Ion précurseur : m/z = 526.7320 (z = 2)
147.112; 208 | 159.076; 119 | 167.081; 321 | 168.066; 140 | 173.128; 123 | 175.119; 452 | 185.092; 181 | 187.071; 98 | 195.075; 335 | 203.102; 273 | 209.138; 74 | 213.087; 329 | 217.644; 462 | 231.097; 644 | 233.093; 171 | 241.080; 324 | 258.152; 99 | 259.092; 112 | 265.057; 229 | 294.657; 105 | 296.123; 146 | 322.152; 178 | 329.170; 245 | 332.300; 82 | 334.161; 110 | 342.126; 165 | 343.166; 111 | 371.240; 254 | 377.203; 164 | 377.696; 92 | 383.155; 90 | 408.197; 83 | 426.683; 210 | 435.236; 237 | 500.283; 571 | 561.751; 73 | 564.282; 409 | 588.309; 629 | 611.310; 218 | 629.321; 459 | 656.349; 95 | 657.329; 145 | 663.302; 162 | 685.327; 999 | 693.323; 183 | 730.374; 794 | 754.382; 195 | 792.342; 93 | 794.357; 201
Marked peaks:
ion	m/z
y1	175.12
a2	231.10
b2-H2O	241.08
b2	259.09
y2	322.15
b3-H2O	342.13
y3-CH4SO	371.24
y3	435.24
y4-CH4SO	500.28
y4	564.28
y5-CH4SO	629.32
y5	693.32
y6-CH4SO	730.37
y6	794.36
Proposed peptide: EETEELM[Oxidation]R (99%)
Mods: oxidation on M7
Formula: C41H69N11O19S
Calculated monoisotopic mass: 1051.4492 Da
Precursor mass error: +0.2 ppm
Intensity explained: 41%
Cleavages seen: 6 of 7
Organism: Homo sapiens
Observed mass: 1051.449 Da
Residues the ladder does not order: none

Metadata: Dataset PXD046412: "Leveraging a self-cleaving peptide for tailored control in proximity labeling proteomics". Organism: Homo sapiens. The study tests a T2A self-cleaving peptide and a non-cleavable mutant as matched controls for TurboID proximity labeling, so that the protein of interest is present in both experimental and control setups. It is applied to find interactors of the glucocorticoid receptor and the SARS-CoV-2 nucleocapsid and NSP7 proteins in doxycycline-inducible human cells. Recorded for this sample: material: cells; extract: streptavidin pull-down of biotinylated proteins. Peptides were generated by digestion with trypsin. Run on Q Exactive HF. Note that fragments of known charge are reported as if singly charged.